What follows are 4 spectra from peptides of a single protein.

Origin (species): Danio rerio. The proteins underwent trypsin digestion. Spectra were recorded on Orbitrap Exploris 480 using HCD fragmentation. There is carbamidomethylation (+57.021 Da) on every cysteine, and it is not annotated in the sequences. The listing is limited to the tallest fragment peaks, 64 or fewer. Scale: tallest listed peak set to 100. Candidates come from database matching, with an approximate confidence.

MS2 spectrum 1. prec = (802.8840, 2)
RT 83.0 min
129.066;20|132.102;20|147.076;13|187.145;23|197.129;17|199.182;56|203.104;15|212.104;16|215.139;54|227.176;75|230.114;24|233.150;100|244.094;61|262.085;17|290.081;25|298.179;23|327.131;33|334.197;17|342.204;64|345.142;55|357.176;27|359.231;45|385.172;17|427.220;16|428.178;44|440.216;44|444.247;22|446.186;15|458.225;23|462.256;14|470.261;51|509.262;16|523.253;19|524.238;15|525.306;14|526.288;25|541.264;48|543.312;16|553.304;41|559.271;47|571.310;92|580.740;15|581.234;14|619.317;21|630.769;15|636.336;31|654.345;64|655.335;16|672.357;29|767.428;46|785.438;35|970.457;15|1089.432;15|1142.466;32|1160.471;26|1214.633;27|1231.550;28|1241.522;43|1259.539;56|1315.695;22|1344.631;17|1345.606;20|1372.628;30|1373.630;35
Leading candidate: ECTGTDGRPDAVITL, 0.99
Explained peaks:
- y1 +L, 132.102
- y2 +T, 233.150
- y12, 1214.633
- y13 +T, 1315.695
- b2 +EC, 290.081
- b10, 1089.432
- b11 +A, 1160.471
- b11++, 580.740
- b12 +V, 1259.539
- b13 +I, 1372.628
- y2-H2O, 215.139
- b11-H2O, 1142.466
- b12-H2O, 1241.522
- a2, 262.085
- a12, 1231.550
- a13, 1344.631
- b13 iso1, 1373.630

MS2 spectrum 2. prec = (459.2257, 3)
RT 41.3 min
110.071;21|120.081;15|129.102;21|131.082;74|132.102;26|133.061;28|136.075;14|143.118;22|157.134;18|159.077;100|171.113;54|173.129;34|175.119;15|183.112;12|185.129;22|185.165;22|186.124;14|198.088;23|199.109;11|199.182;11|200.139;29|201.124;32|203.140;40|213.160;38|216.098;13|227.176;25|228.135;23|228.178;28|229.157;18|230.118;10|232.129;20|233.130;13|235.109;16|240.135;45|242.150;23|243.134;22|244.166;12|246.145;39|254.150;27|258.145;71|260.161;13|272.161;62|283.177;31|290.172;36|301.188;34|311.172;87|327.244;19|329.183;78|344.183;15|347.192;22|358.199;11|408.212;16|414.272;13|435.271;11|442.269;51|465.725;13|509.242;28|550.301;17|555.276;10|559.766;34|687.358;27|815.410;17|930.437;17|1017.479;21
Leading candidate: SAVTSDGAHDFLR, 0.99
Explained peaks:
- y1 +R, 175.119
- y3 +FL, 435.271
- y4 +D, 550.301
- y5 +H, 687.358
- y5++, 344.183
- y7 +GA, 815.410
- y7++, 408.212
- y8 +D, 930.437
- y8++, 465.725
- y9 +S, 1017.479
- y9++, 509.242
- y10++ +T, 559.766
- b2 +SA, 159.077
- b3 +V, 258.145
- b3-H2O, 240.135
- a2, 131.082
- int AVT-H2O, 254.150
- int AVT, 272.161
- immonium H, 110.071
- immonium F, 120.081

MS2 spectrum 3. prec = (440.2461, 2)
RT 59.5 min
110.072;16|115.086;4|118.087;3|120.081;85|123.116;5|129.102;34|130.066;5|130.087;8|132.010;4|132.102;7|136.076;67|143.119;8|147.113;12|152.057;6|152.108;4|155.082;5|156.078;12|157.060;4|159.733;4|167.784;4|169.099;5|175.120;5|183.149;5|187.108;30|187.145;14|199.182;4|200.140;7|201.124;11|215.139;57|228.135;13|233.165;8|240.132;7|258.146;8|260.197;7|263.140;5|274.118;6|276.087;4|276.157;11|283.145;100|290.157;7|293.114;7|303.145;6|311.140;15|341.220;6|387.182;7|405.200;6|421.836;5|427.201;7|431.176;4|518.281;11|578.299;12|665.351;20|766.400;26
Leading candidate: LTFLEEK, 0.99
Explained peaks:
- y1 +K, 147.113
- y2 +E, 276.157
- y3 +E, 405.200
- y4 +L, 518.281
- y5 +F, 665.351
- y6 +T, 766.400
- b2 +LT, 215.139
- y1-H2O, 129.102
- y1-NH3, 130.087
- y2-H2O, 258.146
- a2, 187.145
- immonium F, 120.081

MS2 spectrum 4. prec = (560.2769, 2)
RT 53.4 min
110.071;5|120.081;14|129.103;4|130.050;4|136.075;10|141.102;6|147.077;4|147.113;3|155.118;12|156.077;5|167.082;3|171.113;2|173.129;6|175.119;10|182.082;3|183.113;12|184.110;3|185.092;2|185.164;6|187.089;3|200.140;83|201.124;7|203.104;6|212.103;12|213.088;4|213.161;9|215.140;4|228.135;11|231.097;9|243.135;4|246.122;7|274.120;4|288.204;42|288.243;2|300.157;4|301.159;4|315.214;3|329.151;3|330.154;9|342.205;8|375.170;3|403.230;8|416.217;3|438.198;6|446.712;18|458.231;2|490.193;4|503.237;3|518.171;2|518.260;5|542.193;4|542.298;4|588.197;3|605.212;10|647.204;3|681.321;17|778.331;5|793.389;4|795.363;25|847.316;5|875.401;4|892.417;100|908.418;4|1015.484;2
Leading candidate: NIPNYDDIR, 0.99
Explained peaks:
- y1 +R, 175.119
- y2 +I, 288.204
- y3 +D, 403.230
- y4 +D, 518.260
- y5 +Y, 681.321
- y6 +N, 795.363
- y7 +P, 892.417
- y7++, 446.712
- b2 +NI, 228.135
- y6-NH3, 778.331
- y7-NH3++, 438.198
- a2, 200.140
- int PN-CO, 184.110
- int PN, 212.103
- int PNY, 375.170
- int PNYD, 490.193
- immonium Y, 136.075

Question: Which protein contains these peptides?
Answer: Dipeptidyl peptidase 3 (dpp3, Q6DI20).

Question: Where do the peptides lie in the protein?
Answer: NIPNYDDIR (391-399), LTFLEEK (424-430), ECTGTDGRPDAVITL (591-605), SAVTSDGAHDFLR (645-657).

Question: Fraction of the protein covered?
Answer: A total of 44 of 727 residues (6%).